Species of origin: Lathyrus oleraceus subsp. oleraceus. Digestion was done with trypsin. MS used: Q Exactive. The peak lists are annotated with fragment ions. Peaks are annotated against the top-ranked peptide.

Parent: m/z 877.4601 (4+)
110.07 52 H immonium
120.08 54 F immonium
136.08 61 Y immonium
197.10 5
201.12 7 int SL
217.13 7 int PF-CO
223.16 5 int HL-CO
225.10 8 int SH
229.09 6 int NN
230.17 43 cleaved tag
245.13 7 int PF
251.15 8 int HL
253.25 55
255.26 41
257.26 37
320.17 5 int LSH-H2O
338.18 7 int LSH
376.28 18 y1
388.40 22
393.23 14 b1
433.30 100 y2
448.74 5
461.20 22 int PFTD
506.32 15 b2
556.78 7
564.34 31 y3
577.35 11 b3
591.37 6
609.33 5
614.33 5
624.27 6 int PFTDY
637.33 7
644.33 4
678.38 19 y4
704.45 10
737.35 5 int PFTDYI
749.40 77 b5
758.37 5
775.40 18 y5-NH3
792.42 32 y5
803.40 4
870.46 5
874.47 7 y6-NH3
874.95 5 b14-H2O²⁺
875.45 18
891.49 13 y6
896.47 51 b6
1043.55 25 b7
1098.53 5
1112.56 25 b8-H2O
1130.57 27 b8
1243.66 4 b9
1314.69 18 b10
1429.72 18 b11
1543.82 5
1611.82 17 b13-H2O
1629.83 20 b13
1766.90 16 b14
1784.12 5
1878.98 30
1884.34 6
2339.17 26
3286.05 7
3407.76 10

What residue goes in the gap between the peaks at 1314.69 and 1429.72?
Observed 115.03, residue mass 115.03, matched to aspartate (D).

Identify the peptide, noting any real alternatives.
1. (+229.16)-YLAGDFFSLADLSHLPFTDYIVNNMGK(+229.16), secure

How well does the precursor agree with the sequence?
Computed m/z 877.4572, giving +3.3 ppm error.

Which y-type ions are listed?
y1, y2, y3, y4, y5 and y6.

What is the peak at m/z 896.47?
m/z 896.47 is assigned as b6, that is, the first 6 residues (YLAGDF), charge 1+.